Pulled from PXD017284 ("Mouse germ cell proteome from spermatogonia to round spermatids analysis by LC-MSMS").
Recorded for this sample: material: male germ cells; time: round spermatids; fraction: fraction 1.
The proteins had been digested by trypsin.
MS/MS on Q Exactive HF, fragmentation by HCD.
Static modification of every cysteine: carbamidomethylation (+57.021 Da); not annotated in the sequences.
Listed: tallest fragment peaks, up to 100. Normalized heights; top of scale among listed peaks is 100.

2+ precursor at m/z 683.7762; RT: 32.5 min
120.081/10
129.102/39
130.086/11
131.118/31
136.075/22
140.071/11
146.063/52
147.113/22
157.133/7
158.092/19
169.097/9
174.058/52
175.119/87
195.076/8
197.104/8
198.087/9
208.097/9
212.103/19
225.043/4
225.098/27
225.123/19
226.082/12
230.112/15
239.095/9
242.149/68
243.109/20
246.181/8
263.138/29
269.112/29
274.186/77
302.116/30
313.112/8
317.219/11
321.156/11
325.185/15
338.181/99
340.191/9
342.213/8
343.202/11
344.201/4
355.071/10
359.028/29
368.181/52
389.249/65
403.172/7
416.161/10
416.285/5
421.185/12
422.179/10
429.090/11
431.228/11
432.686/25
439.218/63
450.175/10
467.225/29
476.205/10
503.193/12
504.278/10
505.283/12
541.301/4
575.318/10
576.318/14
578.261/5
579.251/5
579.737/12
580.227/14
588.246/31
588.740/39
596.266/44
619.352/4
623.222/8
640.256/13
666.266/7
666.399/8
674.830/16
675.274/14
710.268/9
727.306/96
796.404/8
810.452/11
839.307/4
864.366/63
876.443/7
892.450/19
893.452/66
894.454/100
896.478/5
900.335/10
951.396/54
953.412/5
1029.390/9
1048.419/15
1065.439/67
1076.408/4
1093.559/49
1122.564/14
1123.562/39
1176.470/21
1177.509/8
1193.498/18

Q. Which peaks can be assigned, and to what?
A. 175.119 y1, 338.181 y2, 467.225 y3, 596.266 y4, 727.306 y5, 864.366 y6, 432.686 y6++, 951.396 y7, 476.205 y7++, 1065.439 y8, 1193.498 y9, 174.058 b1, 302.116 b2, 416.161 b3, 503.193 b4, 640.256 b5, 900.335 b7, 158.092 y1-NH3, 321.156 y2-NH3, 578.261 y4-H2O, 1048.419 y8-NH3, 1176.470 y9-NH3, 588.246 y9-H2O++, 588.740 y9-NH3++, 623.222 b5-NH3, 146.063 a1, 197.104 int SH-CO, 225.098 int SH, 243.109 int QN, 136.075 Y immonium

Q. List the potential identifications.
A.
#1 [Acetyl]-MQNSHMEEYR: 0.99